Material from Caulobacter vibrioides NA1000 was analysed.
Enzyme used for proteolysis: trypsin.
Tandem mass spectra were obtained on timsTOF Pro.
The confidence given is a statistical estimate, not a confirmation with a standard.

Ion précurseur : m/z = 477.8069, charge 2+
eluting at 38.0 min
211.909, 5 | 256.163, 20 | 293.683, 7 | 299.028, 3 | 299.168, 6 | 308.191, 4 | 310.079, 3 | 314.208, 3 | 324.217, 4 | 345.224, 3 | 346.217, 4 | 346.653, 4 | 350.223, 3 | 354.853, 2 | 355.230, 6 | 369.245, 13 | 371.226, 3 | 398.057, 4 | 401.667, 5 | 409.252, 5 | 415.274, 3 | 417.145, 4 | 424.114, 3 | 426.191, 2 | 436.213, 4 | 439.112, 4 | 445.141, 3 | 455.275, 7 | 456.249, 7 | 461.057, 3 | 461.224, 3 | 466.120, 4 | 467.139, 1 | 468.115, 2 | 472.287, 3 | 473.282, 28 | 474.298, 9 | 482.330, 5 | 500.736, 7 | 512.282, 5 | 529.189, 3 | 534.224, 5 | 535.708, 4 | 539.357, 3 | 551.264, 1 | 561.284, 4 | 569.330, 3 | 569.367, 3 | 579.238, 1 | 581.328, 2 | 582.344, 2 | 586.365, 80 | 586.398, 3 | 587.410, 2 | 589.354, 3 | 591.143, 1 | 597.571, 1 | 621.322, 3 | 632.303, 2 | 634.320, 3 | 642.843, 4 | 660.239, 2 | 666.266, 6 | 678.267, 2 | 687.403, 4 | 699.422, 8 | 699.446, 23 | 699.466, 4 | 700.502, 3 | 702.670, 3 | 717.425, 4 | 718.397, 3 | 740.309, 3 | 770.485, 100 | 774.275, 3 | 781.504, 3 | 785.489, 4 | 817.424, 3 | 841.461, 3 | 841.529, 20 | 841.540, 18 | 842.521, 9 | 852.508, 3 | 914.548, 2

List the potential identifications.
LAALIQIGR
Match confidence: confident

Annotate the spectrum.
mz,ion
256.16,b3
293.68,y5^2
299.17,int QIG
345.22,y3
350.22,y6^2
355.23,int LIQ
369.25,b4
456.25,y4-NH3
473.28,y4
482.33,b5
569.33,y5-NH3
586.37,y5
699.45,y6
770.49,y7
841.53,y8

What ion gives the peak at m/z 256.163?
m/z: 256.163 | Ion: b3 | Description: the first 3 residues (LAA), charge 1+

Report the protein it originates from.
Hydroxymethylglutaryl-CoA lyase (CCNA_00500, A0A0H3C5J6), residues 269 to 277.